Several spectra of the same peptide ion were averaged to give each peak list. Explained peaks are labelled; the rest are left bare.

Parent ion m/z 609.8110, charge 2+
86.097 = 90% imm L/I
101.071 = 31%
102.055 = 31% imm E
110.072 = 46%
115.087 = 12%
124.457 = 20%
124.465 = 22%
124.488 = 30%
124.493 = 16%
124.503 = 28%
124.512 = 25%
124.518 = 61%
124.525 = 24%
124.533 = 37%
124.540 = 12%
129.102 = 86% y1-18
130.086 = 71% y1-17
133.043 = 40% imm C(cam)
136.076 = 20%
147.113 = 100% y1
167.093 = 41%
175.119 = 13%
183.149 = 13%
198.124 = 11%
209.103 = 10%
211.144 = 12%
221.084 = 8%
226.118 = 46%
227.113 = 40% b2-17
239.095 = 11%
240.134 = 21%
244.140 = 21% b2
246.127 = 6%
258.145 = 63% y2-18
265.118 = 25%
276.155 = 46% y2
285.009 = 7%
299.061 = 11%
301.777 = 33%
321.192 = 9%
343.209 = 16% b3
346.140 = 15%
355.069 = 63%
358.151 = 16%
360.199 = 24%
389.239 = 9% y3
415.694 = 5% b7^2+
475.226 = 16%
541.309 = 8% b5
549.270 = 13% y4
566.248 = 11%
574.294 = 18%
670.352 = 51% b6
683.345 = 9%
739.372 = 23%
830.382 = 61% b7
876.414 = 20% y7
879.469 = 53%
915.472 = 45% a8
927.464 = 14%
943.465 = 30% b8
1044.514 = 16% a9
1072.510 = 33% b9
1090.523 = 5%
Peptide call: SRVPTEC[Carbamidomethyl]IEK
How sure: 99%
Competing matches: -
Modified residues: carbamidomethylation on C7
Molecular formula: C50H87N15O18S
Protein: Protein SopB (sopB, P62558)
Position in protein: 301-310

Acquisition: The sample material stems from Escherichia coli. The experiment used HCD for fragmentation.